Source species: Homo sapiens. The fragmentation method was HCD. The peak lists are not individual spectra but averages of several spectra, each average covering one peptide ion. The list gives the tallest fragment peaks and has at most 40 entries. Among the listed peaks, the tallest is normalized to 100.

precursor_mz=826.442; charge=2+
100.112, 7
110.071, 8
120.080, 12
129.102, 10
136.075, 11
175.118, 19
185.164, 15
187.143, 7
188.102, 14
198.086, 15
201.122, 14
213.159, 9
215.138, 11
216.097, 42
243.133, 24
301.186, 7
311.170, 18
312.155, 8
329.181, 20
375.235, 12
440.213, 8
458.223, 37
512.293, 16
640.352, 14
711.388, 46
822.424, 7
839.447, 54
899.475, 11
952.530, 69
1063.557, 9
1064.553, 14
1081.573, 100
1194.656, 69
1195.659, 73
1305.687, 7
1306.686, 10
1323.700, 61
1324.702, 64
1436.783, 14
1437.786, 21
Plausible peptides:
- NTLEIELQAQHSLR (99%)
PTMs: none
Molecular formula: C70H118N22O24
Calculated monoisotopic mass: 1650.8689 Da
Intensity explained: 92%
Cleavages seen: 11 of 13
Protein's organism: Homo sapiens
Stretches of unproven order: N1-T2, S12-L13
Ions assigned: immonium H at 110.071, y(1) at 175.118, int TL-CO at 187.143, a(2) at 188.102, b(2)-H2O at 198.086, int SL at 201.122, int TL at 215.138, b(2) at 216.097, int LE at 243.133, a(3) at 301.186, b(3)-H2O at 311.170, b(3)-NH3 at 312.155, b(3) at 329.181, y(3) at 375.235, b(4)-H2O at 440.213, b(4) at 458.223, y(4) at 512.293, y(5) at 640.352, y(6) at 711.388, y(7)-NH3 at 822.424, y(7) at 839.447, y(8) at 952.530, y(9)-H2O at 1063.557, y(9)-NH3 at 1064.553, y(9) at 1081.573, y(10) at 1194.656, y(10) isotope at 1195.659, y(11)-H2O at 1305.687, y(11)-H2O isotope at 1306.686, y(11) at 1323.700, y(11) isotope at 1324.702, y(12) at 1436.783, y(12) isotope at 1437.786